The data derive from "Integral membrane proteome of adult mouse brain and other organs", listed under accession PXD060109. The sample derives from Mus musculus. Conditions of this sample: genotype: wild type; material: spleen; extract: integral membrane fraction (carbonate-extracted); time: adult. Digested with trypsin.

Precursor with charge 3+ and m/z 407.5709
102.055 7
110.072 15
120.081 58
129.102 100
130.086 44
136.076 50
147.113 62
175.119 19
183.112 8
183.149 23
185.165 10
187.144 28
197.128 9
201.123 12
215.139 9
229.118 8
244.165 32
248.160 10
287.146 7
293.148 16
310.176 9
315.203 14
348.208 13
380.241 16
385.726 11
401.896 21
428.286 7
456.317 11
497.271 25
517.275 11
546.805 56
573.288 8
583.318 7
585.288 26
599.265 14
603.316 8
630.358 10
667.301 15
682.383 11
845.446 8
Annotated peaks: 147.113 -> y1 +K; 248.160 -> y2 +T; 497.271 -> y8++; 546.805 -> y9++ +V; 129.102 -> y1-H2O; 130.086 -> y1-NH3; 401.896 -> prec-NH3+++; 102.055 -> immonium E; 136.076 -> immonium Y
Suggested sequence: KVLRPSEYTK
Certainty: probable
Theoretical neutral mass: 1219.6925 Da; Precursor error: -1.3 ppm; Explained intensity: 45%; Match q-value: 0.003; Protein match: Synaptotagmin-like protein 4 (Sytl4, Q9R0Q1); Protein positions: 265-274; Protein's organism: Mus musculus